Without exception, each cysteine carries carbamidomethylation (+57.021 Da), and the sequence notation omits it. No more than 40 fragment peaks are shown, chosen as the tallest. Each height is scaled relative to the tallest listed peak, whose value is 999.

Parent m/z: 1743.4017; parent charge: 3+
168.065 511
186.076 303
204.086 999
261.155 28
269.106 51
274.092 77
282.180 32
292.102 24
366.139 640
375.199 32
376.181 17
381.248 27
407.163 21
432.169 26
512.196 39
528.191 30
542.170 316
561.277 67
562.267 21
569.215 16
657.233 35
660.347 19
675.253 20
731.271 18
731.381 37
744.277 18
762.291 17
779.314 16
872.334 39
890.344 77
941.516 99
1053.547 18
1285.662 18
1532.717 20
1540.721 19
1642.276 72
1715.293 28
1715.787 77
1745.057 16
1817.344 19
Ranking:
1. MHYDQSQPPYYN(HexNAc3Hex5Fuc1NeuAc2)VTAMNVPIAVWNGGK (confidence 0.90)
Modifications: an N-glycan of composition HexNAc3Hex5Fuc1NeuAc2 on N12 | Chemical formula: C221H335N41O100S2 | Calculated mass: 5227.1830 Da | Cleavages seen: 12 of 26 | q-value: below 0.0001 | Neutral mass: 5227.183 Da | Order not fixed by the main ion series: M1-H2, D4-Q5, P8-A15, M16-V18, P19-I20, G25-K27
Peak assignments:
HexNAc-2H2O oxonium 168.065
HexNAc-H2O oxonium 186.076
HexNAc oxonium 204.086
y3 261.155
b2 269.106
NeuAc-H2O oxonium 274.092
int(PIA) 282.180
NeuAc oxonium 292.102
HexHexNAc oxonium 366.139
y4 375.199
int(VPIA) 381.248
b3 432.169
HexHexNAcFuc oxonium 512.196
Hex2HexNAc oxonium 528.191
y5 561.277
HexHexNAcNeuAc oxonium 657.233
y6 660.347
b5 675.253
y7 731.381
b6-18 744.277
b6 762.291
b7-18 872.334
b7 890.344
y9 941.516
y12 1285.662
Y0^2 1540.721
Y1+Fuc^2 1715.293
Y1+Fuc^2 isotope 1715.787

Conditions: Digestion of the proteins employed trypsin. How were the ions fragmented? By HCD.